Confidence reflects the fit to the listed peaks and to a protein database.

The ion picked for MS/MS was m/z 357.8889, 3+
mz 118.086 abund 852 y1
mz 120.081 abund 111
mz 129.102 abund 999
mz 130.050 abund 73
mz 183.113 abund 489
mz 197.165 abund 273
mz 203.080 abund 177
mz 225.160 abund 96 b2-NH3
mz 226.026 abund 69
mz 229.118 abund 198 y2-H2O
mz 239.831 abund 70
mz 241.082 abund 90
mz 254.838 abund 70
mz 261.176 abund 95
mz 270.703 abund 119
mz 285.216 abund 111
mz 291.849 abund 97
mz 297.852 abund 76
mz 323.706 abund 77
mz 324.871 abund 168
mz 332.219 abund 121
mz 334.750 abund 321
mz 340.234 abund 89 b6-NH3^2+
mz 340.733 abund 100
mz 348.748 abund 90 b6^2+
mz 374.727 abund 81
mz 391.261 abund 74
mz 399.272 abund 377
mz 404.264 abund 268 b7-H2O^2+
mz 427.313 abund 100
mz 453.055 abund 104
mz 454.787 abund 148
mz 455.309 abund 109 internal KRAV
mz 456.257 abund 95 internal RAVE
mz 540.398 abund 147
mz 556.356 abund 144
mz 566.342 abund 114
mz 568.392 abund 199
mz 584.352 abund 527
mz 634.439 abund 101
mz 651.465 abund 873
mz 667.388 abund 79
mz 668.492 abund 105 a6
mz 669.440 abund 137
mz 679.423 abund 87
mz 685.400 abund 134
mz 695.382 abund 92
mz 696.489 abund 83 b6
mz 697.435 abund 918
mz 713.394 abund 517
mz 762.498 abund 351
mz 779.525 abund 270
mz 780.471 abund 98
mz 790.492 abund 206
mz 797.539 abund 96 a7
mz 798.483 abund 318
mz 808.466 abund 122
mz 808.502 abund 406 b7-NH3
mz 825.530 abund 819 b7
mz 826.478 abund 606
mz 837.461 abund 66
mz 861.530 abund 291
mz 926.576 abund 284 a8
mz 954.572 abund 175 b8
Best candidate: KLKRAVEEV (80%) / KLGKRLEEV (10%)

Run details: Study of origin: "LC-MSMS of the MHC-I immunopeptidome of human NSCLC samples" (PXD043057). In terms of species, the sample is from Homo sapiens. Sample details: material: lung tumor tissue; clinical group: non-small cell lung carcinoma; extract: MHC class I immunoprecipitation (W6/32), eluted peptides. No protease step here; the peptides were measured undigested. Tandem mass spectra were obtained on orbitrap.